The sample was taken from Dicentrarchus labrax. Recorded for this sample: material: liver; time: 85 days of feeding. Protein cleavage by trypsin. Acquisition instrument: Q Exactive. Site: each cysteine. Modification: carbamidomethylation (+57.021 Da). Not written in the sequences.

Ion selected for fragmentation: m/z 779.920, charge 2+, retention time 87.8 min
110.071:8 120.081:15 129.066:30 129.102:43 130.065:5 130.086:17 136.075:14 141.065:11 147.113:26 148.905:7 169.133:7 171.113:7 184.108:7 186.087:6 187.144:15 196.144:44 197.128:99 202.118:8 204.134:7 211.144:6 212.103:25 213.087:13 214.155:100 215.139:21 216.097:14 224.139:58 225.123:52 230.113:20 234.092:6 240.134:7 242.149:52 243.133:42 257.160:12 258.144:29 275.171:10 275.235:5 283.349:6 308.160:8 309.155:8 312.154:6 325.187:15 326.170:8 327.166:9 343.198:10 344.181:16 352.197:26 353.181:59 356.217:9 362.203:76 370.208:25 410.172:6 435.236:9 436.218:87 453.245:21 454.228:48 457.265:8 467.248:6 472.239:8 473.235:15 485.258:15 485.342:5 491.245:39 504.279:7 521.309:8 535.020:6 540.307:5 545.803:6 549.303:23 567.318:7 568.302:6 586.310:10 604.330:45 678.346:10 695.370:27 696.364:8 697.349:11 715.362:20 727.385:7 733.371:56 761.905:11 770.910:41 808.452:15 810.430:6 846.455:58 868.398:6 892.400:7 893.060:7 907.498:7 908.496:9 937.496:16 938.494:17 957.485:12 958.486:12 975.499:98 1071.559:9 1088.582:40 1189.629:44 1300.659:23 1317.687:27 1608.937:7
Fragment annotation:
| m/z | ion |
|---|---|
| 147.113 | y1 +K |
| 275.171 | y2 +Q |
| 362.203 | y3 +S |
| 491.245 | y4 +E |
| 604.330 | y5 +L |
| 733.371 | y6 +E |
| 846.455 | y7 +I |
| 975.499 | y8 +E |
| 1088.582 | y9 +L |
| 1189.629 | y10 +T |
| 1317.687 | y11 +Q |
| 242.149 | b2 +QL |
| 370.208 | b3 +Q |
| 129.102 | y1-H2O |
| 130.086 | y1-NH3 |
| 257.160 | y2-H2O |
| 258.144 | y2-NH3 |
| 473.235 | y4-H2O |
| 715.362 | y6-H2O |
| 957.485 | y8-H2O |
| 1071.559 | y9-NH3 |
| 1300.659 | y11-NH3 |
| 224.139 | b2-H2O |
| 225.123 | b2-NH3 |
| 352.197 | b3-H2O |
| 353.181 | b3-NH3 |
| 453.245 | b4-H2O |
| 454.228 | b4-NH3 |
| 567.318 | b5-NH3 |
| 695.370 | b6-H2O |
| 808.452 | b7-H2O |
| 937.496 | b8-H2O |
| 214.155 | a2 |
| 770.910 | precursor-H2O++ |
| 187.144 | int(TL-CO) |
| 197.128 | int(TL-H2O) |
| 202.118 | int(QT-CO) |
| 212.103 | int(QT-H2O) |
| 215.139 | int(TL) |
| 216.097 | int(SQ) |
| 230.113 | int(QT) |
| 243.133 | int(LE) |
| 325.187 | int(LQT-H2O) |
| 326.170 | int(TLE-H2O) |
| 343.198 | int(LQT) |
| 344.181 | int(TLE) |
| 356.217 | int(LEI) |
| 457.265 | int(TLEI) |
| 472.239 | int(QTLE) |
| 485.258 | int(LEIE) |
| 938.494 | b8-H2O isotope |
| 958.486 | y8-H2O isotope |
ID: QLQTLEIELESQK [firm]
Modifications: none
Share of listed intensity explained: 75%
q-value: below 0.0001
Protein match: Keratin 18a, tandem duplicate 1 (LOC127377292, A0A8P4KAR8)
Protein positions: 308-320
Organism: Dicentrarchus labrax
Order not fixed by the main ion series: Q1-L2